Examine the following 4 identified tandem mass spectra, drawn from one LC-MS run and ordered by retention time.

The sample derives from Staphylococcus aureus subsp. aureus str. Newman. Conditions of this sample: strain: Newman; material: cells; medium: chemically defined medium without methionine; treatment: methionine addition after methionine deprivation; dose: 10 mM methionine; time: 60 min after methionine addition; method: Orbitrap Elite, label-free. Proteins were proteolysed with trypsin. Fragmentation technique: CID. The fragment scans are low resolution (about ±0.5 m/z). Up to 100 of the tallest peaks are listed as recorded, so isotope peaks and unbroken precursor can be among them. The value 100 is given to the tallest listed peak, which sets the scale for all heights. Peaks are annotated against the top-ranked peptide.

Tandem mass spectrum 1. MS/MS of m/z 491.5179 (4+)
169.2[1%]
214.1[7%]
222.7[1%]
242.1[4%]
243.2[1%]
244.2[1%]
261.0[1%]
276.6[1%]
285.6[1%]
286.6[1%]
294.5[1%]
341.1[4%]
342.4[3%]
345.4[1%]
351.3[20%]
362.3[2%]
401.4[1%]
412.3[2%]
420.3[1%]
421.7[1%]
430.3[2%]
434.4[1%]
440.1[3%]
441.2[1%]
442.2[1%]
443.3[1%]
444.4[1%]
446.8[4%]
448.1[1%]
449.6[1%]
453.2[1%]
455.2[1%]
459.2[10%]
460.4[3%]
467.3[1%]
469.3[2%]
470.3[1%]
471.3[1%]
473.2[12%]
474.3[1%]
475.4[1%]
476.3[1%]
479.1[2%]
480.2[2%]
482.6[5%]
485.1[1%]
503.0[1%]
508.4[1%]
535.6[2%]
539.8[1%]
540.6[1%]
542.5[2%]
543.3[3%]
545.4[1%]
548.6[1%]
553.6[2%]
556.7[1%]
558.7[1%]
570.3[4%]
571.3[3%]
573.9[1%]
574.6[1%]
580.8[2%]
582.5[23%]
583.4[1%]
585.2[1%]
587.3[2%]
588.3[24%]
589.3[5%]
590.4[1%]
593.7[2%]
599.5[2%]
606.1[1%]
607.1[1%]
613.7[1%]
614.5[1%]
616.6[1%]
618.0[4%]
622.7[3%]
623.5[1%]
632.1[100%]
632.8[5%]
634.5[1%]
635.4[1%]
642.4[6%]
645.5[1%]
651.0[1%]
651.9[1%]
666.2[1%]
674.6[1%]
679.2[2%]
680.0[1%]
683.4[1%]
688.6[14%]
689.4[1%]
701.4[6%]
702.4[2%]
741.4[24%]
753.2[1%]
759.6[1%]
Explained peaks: 459.2: y4, 588.3: y5 +E, 701.4: y6 +I, 351.3: y6++, 535.6: y10++, 582.5: b11++, 632.1: b12++ +V, 688.6: b13++ +I, 570.3: y5-H2O, 589.3: y5 M+1, 702.4: y6 M+1
Rank 1: LAEEKGHEIVGVIENTPK
Certainty: 0.99

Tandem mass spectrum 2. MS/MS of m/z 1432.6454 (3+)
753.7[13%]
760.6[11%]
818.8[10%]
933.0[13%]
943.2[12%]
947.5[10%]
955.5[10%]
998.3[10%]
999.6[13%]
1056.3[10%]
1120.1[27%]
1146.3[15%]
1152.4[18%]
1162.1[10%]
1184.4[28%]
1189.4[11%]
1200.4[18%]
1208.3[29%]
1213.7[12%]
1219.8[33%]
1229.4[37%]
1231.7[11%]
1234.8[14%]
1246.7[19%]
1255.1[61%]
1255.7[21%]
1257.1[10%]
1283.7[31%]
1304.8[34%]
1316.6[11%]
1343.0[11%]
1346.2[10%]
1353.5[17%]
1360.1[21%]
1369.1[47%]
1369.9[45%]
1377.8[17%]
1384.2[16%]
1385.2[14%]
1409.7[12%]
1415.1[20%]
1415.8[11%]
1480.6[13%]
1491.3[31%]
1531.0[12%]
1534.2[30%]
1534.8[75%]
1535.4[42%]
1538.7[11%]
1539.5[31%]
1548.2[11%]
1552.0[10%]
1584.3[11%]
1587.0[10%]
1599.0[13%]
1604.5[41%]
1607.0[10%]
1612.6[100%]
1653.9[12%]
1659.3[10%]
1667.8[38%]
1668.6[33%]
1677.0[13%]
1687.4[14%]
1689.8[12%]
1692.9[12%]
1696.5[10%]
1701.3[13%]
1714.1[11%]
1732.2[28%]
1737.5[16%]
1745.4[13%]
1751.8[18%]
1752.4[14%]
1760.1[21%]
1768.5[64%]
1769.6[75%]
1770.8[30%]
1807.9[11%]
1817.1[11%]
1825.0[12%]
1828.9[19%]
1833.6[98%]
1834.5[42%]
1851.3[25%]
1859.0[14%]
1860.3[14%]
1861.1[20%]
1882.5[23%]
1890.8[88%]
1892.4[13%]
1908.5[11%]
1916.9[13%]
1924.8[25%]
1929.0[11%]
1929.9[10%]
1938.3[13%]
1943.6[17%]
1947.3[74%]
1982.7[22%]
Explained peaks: 1152.4: y10, 1409.7: y12 +KE, 1538.7: y13 +E, 1534.2: y27++, 1612.6: y29++ +GV, 1768.5: y32++ +GQQ, 1833.6: y33++ +E, 1229.4: b12, 1316.6: b13 +S, 1689.8: b16 +DEE, 1208.3: b23++
Rank 1: M(+15.99)ADAILEGQQGVSDEEVAAEQNIDLDEKEKSEETEATEE
Certainty: 0.90

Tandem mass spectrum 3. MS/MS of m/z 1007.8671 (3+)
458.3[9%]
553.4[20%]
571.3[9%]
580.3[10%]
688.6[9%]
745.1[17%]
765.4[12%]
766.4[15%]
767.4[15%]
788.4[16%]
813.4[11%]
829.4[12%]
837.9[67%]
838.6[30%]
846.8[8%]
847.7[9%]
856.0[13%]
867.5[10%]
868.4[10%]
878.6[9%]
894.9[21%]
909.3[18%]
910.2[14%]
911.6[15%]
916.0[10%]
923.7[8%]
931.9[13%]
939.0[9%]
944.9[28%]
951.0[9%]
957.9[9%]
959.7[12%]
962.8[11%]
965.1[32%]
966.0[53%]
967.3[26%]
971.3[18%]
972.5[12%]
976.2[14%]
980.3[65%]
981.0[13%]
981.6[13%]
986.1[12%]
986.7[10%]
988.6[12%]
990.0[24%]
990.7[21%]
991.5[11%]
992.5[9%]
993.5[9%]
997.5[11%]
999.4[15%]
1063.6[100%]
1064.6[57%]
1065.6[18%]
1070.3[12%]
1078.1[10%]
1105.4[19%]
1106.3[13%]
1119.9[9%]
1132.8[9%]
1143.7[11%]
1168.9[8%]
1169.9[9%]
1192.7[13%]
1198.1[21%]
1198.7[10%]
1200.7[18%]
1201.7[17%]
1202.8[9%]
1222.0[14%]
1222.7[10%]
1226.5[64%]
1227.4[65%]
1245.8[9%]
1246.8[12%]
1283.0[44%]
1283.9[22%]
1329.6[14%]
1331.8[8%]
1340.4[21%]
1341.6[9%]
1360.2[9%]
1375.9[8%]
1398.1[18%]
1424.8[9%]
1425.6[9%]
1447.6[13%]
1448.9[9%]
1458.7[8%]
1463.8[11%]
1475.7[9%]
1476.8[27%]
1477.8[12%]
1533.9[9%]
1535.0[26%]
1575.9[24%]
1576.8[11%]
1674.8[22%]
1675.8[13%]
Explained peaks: 580.3: y4, 766.4: y6 +GE, 867.5: y7 +T, 1063.6: y9 +PV, 1200.7: y10 +H, 1329.6: y11 +E, 1476.8: y12 +F, 1533.9: y13 +G, 909.3: y16++ +GLI, 1105.4: y20++, 1226.5: y23++ +GGQ, 1283.0: y24++ +I, 1340.4: y25++ +D, 458.3: b4, 571.3: b5 +I, 813.4: b8 +GGQ, 997.5: b10 +AL, 1375.9: b14, 688.6: b14++, 745.1: b15++ +I, 911.6: b18++ +GFE, 980.3: b19++ +H, 1078.1: b21++ +PV, 1222.0: b24++ +TGE, 1458.7: y12-H2O, 553.4: b5-H2O, 837.9: b17-H2O++, 1064.6: y9 M+1, 1201.7: y10 M+1, 1477.8: y12 M+1
Rank 1: KTLDIGGQALHAGLIGFEHPVTGEYIER
Certainty: 0.99

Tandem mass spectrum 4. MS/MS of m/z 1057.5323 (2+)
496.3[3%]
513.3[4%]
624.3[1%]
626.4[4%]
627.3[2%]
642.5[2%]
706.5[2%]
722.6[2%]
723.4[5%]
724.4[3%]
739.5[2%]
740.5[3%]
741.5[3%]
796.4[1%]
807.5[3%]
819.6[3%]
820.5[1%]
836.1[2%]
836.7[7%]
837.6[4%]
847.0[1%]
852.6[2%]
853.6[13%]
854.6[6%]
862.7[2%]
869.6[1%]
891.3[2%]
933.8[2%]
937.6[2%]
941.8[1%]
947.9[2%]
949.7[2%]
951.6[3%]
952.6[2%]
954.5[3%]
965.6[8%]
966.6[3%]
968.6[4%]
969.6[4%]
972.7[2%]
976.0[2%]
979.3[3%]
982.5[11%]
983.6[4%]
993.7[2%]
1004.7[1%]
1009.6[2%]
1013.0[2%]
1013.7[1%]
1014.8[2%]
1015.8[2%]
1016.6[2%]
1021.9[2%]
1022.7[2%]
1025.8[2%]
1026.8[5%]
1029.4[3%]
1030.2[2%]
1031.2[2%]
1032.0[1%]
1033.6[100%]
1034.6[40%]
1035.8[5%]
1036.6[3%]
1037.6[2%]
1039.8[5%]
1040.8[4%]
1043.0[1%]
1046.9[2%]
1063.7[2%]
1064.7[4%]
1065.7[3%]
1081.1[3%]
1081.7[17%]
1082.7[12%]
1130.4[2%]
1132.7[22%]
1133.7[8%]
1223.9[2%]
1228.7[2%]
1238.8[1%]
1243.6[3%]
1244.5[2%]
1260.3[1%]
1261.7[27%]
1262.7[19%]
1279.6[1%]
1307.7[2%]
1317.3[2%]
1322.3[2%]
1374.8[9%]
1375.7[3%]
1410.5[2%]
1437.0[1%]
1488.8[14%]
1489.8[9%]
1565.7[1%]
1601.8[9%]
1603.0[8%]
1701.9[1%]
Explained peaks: 807.5: y6, 1033.6: y8 +PE, 1132.7: y9 +V, 1261.7: y10 +E, 1374.8: y11 +I, 1488.8: y12 +N, 1601.8: y13 +I, 513.3: b5, 626.4: b6 +I, 740.5: b7 +N, 853.6: b8 +I, 982.5: b9 +E, 1081.7: b10 +V, 1243.6: y10-H2O, 496.3: b5-NH3, 723.4: b7-NH3, 965.6: b9-NH3, 1064.7: b10-NH3, 627.3: b6 M+1, 724.4: b7-NH3 M+1, 854.6: b8 M+1, 966.6: b9-NH3 M+1, 983.6: b9 M+1, 1034.6: y8 M+1, 1065.7: b10-NH3 M+1, 1082.7: b10 M+1, 1133.7: y9 M+1, 1244.5: y10-H2O M+1, 1262.7: y10 M+1, 1375.7: y11 M+1, 1489.8: y12 M+1, 1603.0: y13 M+1
Rank 1: NIDAVINIEVPEEELM(+15.99)NR
Certainty: 0.90